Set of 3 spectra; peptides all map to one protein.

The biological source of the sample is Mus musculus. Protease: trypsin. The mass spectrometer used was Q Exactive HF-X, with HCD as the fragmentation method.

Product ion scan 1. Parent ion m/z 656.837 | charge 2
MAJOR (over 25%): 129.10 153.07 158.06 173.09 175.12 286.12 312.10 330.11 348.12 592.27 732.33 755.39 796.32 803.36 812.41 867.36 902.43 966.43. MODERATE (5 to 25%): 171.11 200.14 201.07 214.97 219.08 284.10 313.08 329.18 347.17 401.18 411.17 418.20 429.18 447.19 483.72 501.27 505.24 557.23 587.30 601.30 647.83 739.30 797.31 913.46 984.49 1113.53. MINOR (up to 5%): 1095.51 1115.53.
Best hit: AKEATGPAPSPMR, 0.99
What each peak is: 175.12 y1; 587.30 y5; 755.39 y7; 812.41 y8; 913.46 y9; 984.49 y10; 1113.53 y11; 200.14 b2; 329.18 b3; 501.27 b5; 647.83 prec-H2O^2

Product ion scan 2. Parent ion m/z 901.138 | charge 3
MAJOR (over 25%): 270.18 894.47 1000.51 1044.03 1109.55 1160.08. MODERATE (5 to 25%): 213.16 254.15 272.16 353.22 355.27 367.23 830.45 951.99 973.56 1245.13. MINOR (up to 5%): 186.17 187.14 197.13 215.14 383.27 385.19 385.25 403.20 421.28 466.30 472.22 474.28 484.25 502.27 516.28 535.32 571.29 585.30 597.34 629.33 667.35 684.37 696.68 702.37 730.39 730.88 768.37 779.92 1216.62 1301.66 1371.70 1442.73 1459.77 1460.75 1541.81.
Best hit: VLGLTMSPDGATVASAAADETLRLWR, 0.99
What each peak is: 474.28 y3; 973.56 y7; 1459.77 y13; 730.39 y13^2; 779.92 y14^2; 830.45 y15^2; 894.47 y17^2; 951.99 y18^2; 1000.51 y19^2; 1044.03 y20^2; 1109.55 y21^2; 1160.08 y22^2; 1216.62 y23^2; 1245.13 y24^2; 1301.66 y25^2; 213.16 b2; 270.18 b3; 383.27 b4; 1371.70 y12-NH3; 1442.73 y13-NH3; 1541.81 y14-NH3; 466.30 b5-H2O; 597.34 b6-H2O; 684.37 b7-H2O; 355.27 a4; 187.14 int LT-CO; 197.13 int LT-H2O; 215.14 int LT; 254.15 int GLT-H2O; 272.16 int GLT; 385.25 int LGLT; 403.20 int GLTM

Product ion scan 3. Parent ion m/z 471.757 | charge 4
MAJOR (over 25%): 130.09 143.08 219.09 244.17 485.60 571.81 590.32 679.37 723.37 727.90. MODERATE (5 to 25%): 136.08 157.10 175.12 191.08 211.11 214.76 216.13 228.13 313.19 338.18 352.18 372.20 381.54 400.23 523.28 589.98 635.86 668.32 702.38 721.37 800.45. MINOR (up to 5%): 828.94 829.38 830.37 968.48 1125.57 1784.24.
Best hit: VQTTPSKPGGDRFIPQR, 0.99
What each peak is: 400.23 y3; 523.28 y9^2; 571.81 y10^2; 381.54 y10^3; 635.86 y11^2; 679.37 y12^2; 727.90 y13^2; 485.60 y13^3; 828.94 y15^2; 228.13 b2; 211.11 b2-NH3; 216.13 int SK; 313.19 int PSK

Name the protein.
Cell division cycle protein 20 homolog (Cdc20, Q9JJ66).

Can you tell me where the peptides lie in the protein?
AKEATGPAPSPMR (32-44), VQTTPSKPGGDRFIPQR (67-83), VLGLTMSPDGATVASAAADETLRLWR (446-471).

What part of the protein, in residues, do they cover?
That is 56 of 499 residues, so 11%.